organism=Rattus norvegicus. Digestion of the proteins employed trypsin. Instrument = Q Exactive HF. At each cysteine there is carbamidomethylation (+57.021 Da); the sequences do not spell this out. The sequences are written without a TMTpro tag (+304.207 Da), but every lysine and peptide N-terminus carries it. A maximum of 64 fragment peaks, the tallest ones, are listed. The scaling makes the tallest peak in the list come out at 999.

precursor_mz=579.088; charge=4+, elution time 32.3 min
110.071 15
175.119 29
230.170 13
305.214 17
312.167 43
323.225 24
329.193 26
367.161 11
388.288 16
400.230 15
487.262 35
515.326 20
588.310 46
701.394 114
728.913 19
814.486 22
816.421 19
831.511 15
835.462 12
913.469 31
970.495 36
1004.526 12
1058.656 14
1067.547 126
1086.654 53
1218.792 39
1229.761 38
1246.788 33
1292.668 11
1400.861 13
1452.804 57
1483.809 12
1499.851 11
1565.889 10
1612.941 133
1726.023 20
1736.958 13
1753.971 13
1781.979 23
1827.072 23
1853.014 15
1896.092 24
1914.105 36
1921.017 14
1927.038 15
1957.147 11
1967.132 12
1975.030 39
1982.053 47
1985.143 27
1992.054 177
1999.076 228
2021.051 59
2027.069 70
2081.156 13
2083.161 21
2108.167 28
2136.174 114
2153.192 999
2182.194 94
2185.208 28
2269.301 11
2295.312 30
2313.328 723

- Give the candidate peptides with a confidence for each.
  RAPGQKPGPDLTSAPGR (0.99)

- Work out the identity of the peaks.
  175.119 [y1], 329.193 [y3], 400.230 [y4], 487.262 [y5], 588.310 [y6], 701.394 [y7], 816.421 [y8], 913.469 [y9], 970.495 [y10], 1067.547 [y11], 1499.851 [y12], 1781.979 [y15], 1853.014 [y16], 814.486 [b5], 1246.788 [b6], 1400.861 [b8], 1612.941 [b10], 1726.023 [b11], 1827.072 [b12], 1914.105 [b13], 1985.143 [b14], 312.167 [y3-NH3], 515.326 [b2-NH3], 1229.761 [b6-NH3], 1896.092 [b13-H2O], 1967.132 [b14-H2O], 1218.792 [a6], 1957.147 [a14], 2313.328 [precursor], 367.161 [int PGPD], 305.214 [whole tag]